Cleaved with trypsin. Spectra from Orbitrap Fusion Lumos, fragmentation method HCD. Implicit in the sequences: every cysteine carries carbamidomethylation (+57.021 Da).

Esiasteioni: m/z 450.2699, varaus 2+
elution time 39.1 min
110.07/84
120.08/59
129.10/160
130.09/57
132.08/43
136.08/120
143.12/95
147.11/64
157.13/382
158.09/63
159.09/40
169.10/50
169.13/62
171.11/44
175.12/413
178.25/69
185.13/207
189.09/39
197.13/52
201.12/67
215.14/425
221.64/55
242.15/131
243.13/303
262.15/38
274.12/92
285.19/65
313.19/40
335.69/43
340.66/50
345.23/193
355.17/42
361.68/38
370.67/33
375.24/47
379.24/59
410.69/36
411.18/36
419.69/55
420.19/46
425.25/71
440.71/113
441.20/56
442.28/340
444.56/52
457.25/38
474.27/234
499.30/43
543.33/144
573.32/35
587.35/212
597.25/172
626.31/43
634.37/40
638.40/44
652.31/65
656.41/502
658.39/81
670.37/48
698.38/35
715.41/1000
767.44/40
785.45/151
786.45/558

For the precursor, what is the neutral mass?
By the relation M = (m/z − 1.00728) × 2, M is 898.525 Da.

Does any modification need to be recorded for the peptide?
None to report.

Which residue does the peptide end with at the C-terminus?
The residue is arginine (R).

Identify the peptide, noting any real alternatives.
LAGAIEGLR
Estimated probability: 99%

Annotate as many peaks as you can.
ion	m/z
internal GL-28	143.12
a(2)	157.13
y(1)-17	158.09
internal GL	171.11
y(1)	175.12
b(2)	185.13
internal IE-28	215.14
b(3)	242.15
internal IE	243.13
a(4)	285.19
b(4)	313.19
y(3)	345.23
y(4)	474.27
y(5)	587.35
y(6)	658.39
y(7)-17	698.38
y(7)	715.41
y(8)	786.45